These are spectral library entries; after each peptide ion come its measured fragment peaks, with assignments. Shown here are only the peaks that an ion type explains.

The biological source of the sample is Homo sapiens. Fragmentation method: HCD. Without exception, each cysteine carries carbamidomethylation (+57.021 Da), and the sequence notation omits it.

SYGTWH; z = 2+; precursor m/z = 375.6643
(110.071, 17) (imm H)
(136.076, 25) (imm Y)
(156.077, 47) (y1)
(159.091, 10) (imm W)
(223.107, 100) (a2)
(251.102, 5) (b2)
(324.145, 4) (y2-H2O)
(332.148, 2) (y5++)
(342.156, 15) (y2)
(443.204, 3) (y3)
(482.214, 10) (y4-H2O)
(500.225, 33) (y4)
(663.292, 2) (y5)
Certainty: secure, 98%

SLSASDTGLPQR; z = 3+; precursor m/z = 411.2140
(131.082, 5) (int SA-CO)
(158.092, 2) (y1-NH3)
(159.077, 10) (int SA)
(173.129, 30) (a2)
(175.119, 24) (y1)
(183.113, 2) (b2-H2O)
(200.619, 19) (y3++)
(201.123, 19) (b2)
(217.083, 2) (int DT)
(226.119, 6) (int PQ)
(286.151, 3) (y2-NH3)
(303.178, 11) (y2)
(341.179, 3) (b4-H2O)
(383.204, 11) (y3-NH3)
(400.230, 100) (y3)
(513.318, 4) (y4)
(570.340, 15) (y5)
(671.383, 6) (y6)
(786.413, 4) (y7)
(873.436, 4) (y8)
Certainty: secure, 99%

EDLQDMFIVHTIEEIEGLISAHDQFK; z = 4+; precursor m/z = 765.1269
(215.139, 7) (int TI)
(217.082, 8) (a2)
(219.079, 9) (int DM-CO)
(227.066, 23) (b2-H2O)
(242.149, 15) (int LQ)
(243.133, 7) (int IE)
(244.092, 16) (int QD)
(245.076, 40) (b2)
(247.075, 8) (int DM)
(294.180, 7) (y2)
(300.155, 11) (int IEG)
(340.149, 27) (b3-H2O)
(357.176, 17) (int DLQ)
(394.142, 12) (int DMF)
(416.699, 11) (y7++)
(422.239, 9) (y3)
(473.242, 16) (y8++)
(507.228, 7) (int DMFI)
(537.266, 18) (y4)
(558.297, 17) (y10++)
(583.234, 20) (b5-H2O)
(622.816, 9) (y11++)
(656.329, 8) (y17+++)
(674.323, 27) (y5)
(679.356, 7) (y12++)
(745.360, 25) (y6)
(776.073, 7) (y20+++)
(776.406, 11) (y20+++ 13C)
(808.399, 9) (y14++)
(832.393, 100) (y7)
(858.094, 7) (y22+++)
(858.433, 13) (y22+++ 13C)
(864.949, 7) (y15++)
(915.463, 11) (y16++)
(945.477, 54) (y8)
(984.000, 20) (y17++)
(1033.534, 11) (y18++)
(1058.559, 12) (y9)
(1115.584, 42) (y10)
(1226.615, 6) (y11-H2O)
(1244.632, 29) (y11)
Certainty: secure, 99%

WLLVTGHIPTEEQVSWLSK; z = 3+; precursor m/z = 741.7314
(159.091, 50) (imm W)
(173.128, 6) (int VT-CO)
(195.088, 7) (int GH)
(199.180, 18) (int LL-CO)
(201.123, 11) (int VT)
(227.175, 17) (int LL)
(228.134, 6) (int QV)
(234.145, 14) (y2)
(251.150, 7) (int HI)
(272.176, 79) (a2)
(296.135, 19) (int TGH)
(300.171, 41) (b2)
(308.171, 7) (int GHI)
(347.230, 6) (y3)
(395.203, 12) (int VTGH)
(409.218, 13) (int TGHI)
(413.258, 8) (b3)
(533.312, 7) (y4)
(620.342, 21) (y5)
(652.328, 10) (y11++)
(684.316, 6) (int PTEEQV)
(719.409, 11) (y6)
(807.448, 8) (b7)
(847.461, 9) (y7)
(856.437, 7) (y15++)
(905.965, 7) (y16++)
(962.510, 26) (y17++)
(976.509, 9) (y8)
(1019.053, 9) (y18++)
(1105.556, 9) (y9)
(1206.614, 9) (y10)
(1285.640, 9) (y11-H2O)
(1303.652, 100) (y11)
(1416.742, 11) (y12)
Certainty: secure, 99%